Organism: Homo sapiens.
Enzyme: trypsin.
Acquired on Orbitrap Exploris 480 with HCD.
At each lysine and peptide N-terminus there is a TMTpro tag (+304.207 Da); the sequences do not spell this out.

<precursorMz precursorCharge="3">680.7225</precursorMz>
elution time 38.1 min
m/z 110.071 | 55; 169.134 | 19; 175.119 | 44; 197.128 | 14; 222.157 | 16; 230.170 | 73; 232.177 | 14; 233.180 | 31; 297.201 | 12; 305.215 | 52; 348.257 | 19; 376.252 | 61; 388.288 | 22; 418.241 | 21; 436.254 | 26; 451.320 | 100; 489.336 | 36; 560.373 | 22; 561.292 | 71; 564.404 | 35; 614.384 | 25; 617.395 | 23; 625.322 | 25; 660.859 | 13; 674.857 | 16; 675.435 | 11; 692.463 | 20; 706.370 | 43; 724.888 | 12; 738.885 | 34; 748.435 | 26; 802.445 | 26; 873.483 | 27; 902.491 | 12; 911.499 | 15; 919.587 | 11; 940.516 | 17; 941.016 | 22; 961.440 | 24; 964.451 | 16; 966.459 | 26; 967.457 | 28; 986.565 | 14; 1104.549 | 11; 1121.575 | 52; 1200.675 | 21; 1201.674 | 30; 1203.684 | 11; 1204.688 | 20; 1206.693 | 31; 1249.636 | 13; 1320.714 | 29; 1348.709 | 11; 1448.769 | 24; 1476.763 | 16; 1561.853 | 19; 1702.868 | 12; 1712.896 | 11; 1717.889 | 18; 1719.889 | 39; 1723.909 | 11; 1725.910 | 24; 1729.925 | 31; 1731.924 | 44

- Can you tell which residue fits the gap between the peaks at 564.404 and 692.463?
  Gap of 128.059 observed, consistent with residue mass 128.059 for glutamine (Q).

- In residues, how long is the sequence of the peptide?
  12 amino acid residues.

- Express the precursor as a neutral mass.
  Neutral mass = 3 × (m/z − 1.00728) = 2039.146 Da.

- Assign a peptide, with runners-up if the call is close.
  MMRPVSDQVQIK
Estimated confidence: very high
Other possibilities: none found

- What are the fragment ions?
  y1 +K (451.320); y2 +I (564.404); y3 +Q (692.463); y5 +QV (919.587); b1 +M (436.254); b7 (1121.575); b7 2+ (561.292); b8 +Q (1249.636); b8 2+ (625.322); b9 +V (1348.709); b9 2+ (674.857); b10 +Q (1476.763); b10 2+ (738.885); y3-NH3 (675.435); y8-NH3 (1203.684); b3-NH3 (706.370); b4-H2O (802.445); b5-NH3 (902.491); b7-NH3 (1104.549); a9 (1320.714); a10 (1448.769); tag ion (305.215)

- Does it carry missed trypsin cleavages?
  Zero.

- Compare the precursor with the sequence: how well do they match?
  Theory gives m/z 680.7245; the error is then -2.9 ppm.